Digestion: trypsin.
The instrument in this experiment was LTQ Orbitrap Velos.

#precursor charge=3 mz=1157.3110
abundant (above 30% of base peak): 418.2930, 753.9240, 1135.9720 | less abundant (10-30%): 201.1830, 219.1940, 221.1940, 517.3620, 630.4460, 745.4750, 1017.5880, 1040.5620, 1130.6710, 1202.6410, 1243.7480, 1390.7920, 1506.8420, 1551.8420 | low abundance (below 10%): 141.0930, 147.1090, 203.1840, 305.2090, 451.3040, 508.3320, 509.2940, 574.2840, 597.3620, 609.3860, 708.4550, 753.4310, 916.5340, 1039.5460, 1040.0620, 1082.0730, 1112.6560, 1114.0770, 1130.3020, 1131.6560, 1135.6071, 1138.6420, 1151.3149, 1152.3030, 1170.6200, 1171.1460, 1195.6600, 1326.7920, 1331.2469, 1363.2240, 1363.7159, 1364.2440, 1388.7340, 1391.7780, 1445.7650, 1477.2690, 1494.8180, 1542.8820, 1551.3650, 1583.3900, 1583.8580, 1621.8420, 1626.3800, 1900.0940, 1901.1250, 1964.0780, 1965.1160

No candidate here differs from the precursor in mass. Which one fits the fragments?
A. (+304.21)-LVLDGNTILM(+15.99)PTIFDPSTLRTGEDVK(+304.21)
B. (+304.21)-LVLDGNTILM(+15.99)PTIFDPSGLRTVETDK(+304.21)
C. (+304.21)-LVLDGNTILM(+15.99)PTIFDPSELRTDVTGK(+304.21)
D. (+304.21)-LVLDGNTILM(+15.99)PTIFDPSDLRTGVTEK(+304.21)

Choice C, (+304.21)-LVLDGNTILM(+15.99)PTIFDPSELRTDVTGK(+304.21). b and y ion matches: 18 for A, 18 for B, 22 for C and 19 for D.

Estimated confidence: 99%
Assignments: 508.3320 -> y(2) +GK(+304.21) | 609.3860 -> y(3) +T | 708.4550 -> y(4) +V | 597.3620 -> y(8)^2 | 1506.8420 -> y(11) +PSE | 753.9240 -> y(11)^2 | 1621.8420 -> y(12) +D | 1040.5620 -> y(16)^2 | 1114.0770 -> y(17)^2 +M(+15.99) | 1170.6200 -> y(18)^2 +L | 1363.2240 -> y(22)^2 | 1477.2690 -> y(24)^2 +LD | 418.2930 -> b(1) +(+304.21)-L | 517.3620 -> b(2) +V | 630.4460 -> b(3) +L | 745.4750 -> b(4) +D | 916.5340 -> b(6) +GN | 1017.5880 -> b(7) +T | 1130.6710 -> b(8) +I | 1243.7480 -> b(9) +L | 1390.7920 -> b(10) +M(+15.99) | 1964.0780 -> b(15) | 1391.7780 -> y(10)-H2O | 1112.6560 -> b(8)-H2O | 1326.7920 -> b(10)-CH4SO | 1135.9720 -> precursor-CH4SO^3 | 1151.3149 -> precursor-H2O^3 | 574.2840 -> int. PTIFD | 1363.7159 -> y(22)^2 M+1